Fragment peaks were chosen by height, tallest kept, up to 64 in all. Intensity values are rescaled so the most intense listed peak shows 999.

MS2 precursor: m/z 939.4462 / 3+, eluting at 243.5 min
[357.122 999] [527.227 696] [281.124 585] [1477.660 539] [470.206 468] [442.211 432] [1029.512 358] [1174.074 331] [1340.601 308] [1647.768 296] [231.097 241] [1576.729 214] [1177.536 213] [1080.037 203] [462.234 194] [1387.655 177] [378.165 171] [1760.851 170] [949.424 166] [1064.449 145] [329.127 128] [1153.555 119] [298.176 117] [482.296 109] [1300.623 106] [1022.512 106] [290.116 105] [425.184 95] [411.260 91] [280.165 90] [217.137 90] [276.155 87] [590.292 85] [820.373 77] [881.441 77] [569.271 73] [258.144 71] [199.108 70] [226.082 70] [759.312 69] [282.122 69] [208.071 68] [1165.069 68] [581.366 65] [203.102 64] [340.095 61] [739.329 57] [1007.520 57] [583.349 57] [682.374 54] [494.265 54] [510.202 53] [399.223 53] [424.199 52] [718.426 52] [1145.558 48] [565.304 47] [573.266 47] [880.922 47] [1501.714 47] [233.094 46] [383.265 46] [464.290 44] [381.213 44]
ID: [-17.0265]-QNMIGMTPTVIAVHYLDETEQWEK
Confidence: 99%
Precursor error: -1.0 ppm; Intensity explained: 78%; From protein: Complement C3 (C3, P01024); Location: 1013-1036; Precursor neutral mass: 2815.317 Da
Peak assignments:
int(TP): 199.108
int(ET-CO): 203.102
b2-H2O: 208.071
b2: 226.082
int(ET): 231.097
int(MT): 233.094
y2-H2O: 258.144
y2: 276.155
int(PTV-H2O): 280.165
int(GMT): 290.116
int(PTV): 298.176
a3: 329.127
b3-NH3: 340.095
b3: 357.122
int(VIAV): 383.265
int(TPTV): 399.223
int(PTVI): 411.260
a4: 442.211
y3: 462.234
b4: 470.206
int(PTVIA): 482.296
b5-NH3: 510.202
b5: 527.227
y4-NH3: 573.266
int(PTVIAV): 581.366
y4: 590.292
y11++: 739.329
b7: 759.312
y6: 820.373
y14++: 880.922
y7: 949.424
y17++: 1029.512
y8: 1064.449
y18++: 1080.037
y19++: 1145.558
y20-H2O++: 1165.069
y20++: 1174.074
y9: 1177.536
y10: 1340.601
y11: 1477.660
y12: 1576.729
y13: 1647.768
y14: 1760.851

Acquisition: The analysed material came from Homo sapiens. Experimental condition: material: high-grade serous ovarian tumour tissue; clinical group: high-grade serous ovarian cancer. Fragmentation was done with HCD.